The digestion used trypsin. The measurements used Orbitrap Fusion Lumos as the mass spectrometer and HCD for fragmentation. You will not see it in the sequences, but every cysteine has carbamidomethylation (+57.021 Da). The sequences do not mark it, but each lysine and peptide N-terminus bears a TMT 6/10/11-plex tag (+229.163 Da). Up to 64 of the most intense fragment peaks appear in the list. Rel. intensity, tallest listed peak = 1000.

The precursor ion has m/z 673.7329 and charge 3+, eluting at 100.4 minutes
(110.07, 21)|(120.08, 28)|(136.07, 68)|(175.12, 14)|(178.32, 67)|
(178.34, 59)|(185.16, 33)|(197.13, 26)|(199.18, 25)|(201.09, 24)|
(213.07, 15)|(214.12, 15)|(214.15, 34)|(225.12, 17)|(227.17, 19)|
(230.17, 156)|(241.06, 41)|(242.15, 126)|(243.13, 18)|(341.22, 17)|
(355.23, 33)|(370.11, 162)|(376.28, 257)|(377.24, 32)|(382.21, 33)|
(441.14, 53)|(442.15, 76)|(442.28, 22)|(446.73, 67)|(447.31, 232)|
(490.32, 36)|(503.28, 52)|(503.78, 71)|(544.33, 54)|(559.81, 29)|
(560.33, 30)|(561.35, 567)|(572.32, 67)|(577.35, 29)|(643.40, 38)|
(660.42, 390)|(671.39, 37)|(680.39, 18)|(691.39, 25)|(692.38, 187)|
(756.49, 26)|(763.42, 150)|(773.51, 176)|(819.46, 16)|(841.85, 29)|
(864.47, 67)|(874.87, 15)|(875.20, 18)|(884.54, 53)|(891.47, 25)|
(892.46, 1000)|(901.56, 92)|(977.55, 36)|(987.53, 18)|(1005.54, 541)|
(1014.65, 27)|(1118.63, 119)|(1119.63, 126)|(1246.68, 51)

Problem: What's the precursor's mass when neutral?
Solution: 2018.177 Da, the result of (m/z minus 1.00728) times 3.

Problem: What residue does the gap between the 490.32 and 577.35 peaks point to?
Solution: It works out to 87.03, which fits serine (S) (residue mass 87.03).

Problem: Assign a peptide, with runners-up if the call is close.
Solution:
  FLSDAEIIQLVNAK - very high

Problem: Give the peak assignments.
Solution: immonium F at 120.08; internal II-CO at 199.18; internal AE at 201.09; internal VN at 214.12; internal IQ-CO at 214.15; internal EI-H2O at 225.12; internal II at 227.17; cleaved tag at 230.17; internal IQ at 242.15; internal EI at 243.13; internal QLV at 341.22; internal IIQ at 355.23; y1 at 376.28; b1 at 377.24; y2 at 447.31; b2 at 490.32; y3-NH3 at 544.33; y3 at 561.35; b3 at 577.35; y4-NH3 at 643.40; y4 at 660.42; b4 at 692.38; y5-NH3 at 756.49; b5 at 763.42; y5 at 773.51; a6 at 864.47; y6-NH3 at 884.54; b6 at 892.46; y6 at 901.56; a7 at 977.55; b7-H2O at 987.53; b7 at 1005.54; y7 at 1014.65; b8 at 1118.63; b8 13C at 1119.63; b9 at 1246.68